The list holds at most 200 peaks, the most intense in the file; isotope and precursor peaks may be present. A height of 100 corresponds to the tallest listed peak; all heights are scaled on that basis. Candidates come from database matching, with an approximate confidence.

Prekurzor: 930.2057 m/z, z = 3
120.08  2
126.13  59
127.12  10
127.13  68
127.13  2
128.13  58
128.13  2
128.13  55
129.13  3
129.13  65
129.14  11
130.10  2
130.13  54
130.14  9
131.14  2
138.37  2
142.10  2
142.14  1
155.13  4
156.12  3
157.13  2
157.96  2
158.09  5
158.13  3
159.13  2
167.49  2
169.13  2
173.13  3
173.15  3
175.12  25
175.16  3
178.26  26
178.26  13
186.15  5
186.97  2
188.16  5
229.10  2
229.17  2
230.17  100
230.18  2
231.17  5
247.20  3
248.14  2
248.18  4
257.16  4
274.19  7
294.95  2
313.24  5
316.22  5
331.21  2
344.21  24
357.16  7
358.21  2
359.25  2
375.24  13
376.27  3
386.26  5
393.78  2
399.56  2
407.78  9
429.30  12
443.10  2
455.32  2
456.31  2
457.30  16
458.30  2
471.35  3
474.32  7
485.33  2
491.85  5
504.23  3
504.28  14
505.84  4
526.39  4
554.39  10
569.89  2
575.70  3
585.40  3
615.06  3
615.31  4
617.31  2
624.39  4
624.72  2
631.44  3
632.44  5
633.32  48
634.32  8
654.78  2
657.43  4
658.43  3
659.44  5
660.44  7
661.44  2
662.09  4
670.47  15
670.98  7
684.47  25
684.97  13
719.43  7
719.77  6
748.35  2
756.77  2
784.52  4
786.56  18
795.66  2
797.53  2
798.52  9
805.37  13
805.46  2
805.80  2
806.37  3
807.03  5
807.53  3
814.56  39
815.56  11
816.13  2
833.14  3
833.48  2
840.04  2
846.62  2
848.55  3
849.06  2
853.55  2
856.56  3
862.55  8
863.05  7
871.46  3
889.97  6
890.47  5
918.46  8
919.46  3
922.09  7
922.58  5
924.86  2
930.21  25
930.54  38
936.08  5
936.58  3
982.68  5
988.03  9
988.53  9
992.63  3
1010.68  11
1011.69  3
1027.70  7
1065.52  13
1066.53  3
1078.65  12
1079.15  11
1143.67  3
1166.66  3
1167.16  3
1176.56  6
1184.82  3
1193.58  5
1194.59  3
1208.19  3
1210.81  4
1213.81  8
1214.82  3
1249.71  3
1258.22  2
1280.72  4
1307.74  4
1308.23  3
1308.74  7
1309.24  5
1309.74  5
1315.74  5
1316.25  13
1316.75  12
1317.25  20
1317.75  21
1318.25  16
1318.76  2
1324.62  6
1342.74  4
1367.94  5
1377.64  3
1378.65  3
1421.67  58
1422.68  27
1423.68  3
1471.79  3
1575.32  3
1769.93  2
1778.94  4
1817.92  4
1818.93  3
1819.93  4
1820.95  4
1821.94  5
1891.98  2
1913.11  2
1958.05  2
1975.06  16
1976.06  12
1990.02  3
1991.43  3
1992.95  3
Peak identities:
175.12: y1
274.19: y2
375.24: y3
504.28: y4
633.32: y5
748.35: y6
805.37: y7
918.46: y8
1065.52: y9
1193.58: y10
1324.62: y11
1421.67: y12
1778.94: y13
889.97: y13^2+
1975.06: y15
988.03: y15^2+
1166.66: y16^2+
344.21: b1
457.30: b2
814.56: b3
407.78: b3^2+
456.31: b4^2+
1010.68: b5
505.84: b5^2+
1367.94: b6
684.47: b6^2+
798.52: b8^2+
862.55: b9^2+
936.08: b10^2+
992.63: b11^2+
1078.65: b13^2+
1258.22: b16^2+
1307.74: b17^2+
158.09: y1-17
257.16: y2-17
358.21: y3-17
615.31: y5-18
1176.56: y10-17
797.53: b3-17
853.55: b9-18^2+
1249.71: b16-17^2+
316.22: a1
429.30: a2
786.56: a3
982.68: a5
930.21: precursor^3+
229.10: internal PM
357.16: internal PMQ
455.32: internal K[+229.1629]P
471.35: internal LK[+229.1629]
504.23: internal PMQF
554.39: internal K[+229.1629]PV
617.31: internal PMQFL
120.08: Imm-F
230.17: whole tag
126.13: tag reporter
127.12: tag reporter
127.13: tag reporter
127.13: tag reporter
128.13: tag reporter
128.13: tag reporter
128.13: tag reporter
129.13: tag reporter
129.13: tag reporter
129.14: tag reporter
130.13: tag reporter
130.14: tag reporter
131.14: tag reporter
231.17: whole tag 13C
458.30: b2 13C
634.32: y5 13C
684.97: b6^2+ 13C
806.37: y7 13C
815.56: b3 13C
863.05: b9^2+ 13C
890.47: y13^2+ 13C
919.46: y8 13C
930.54: precursor^3+ 13C
936.58: b10^2+ 13C
988.53: y15^2+ 13C
1011.69: b5 13C
1066.53: y9 13C
1079.15: b13^2+ 13C
1167.16: y16^2+ 13C
1194.59: y10 13C
1308.23: b17^2+ 13C
1308.74: b17^2+ 13C2
1309.24: b17^2+ 13C3
1422.68: y12 13C
1423.68: y12 13C2
1976.06: y15 13C
Interpretation: [+229.1629]-NLK[+229.1629]PVK[+229.1629]PMQFLGDEETVR
How sure: 99%
Competing matches: none
PTMs: a TMT 6/10/11-plex tag on the N-terminus, a TMT 6/10/11-plex tag on K3 and a TMT 6/10/11-plex tag on K6; Chemical formula: C117[13C]12H213N28[15N]3O34S; Bonds covered: 17 of 17; Observed mass: 2787.595 Da; Order not fixed by the main ion series: none

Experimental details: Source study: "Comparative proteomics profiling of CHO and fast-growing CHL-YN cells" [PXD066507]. Sampled organism(s): Cricetulus griseus. Conditions of this sample: tmt channels: CHO-K1-IgG cells, CHL-YN-IgG cells, lung tissue (triplicates); fraction: 23. Proteolytic enzyme: trypsin. MS instrument: Orbitrap Fusion Lumos | fragmentation: HCD.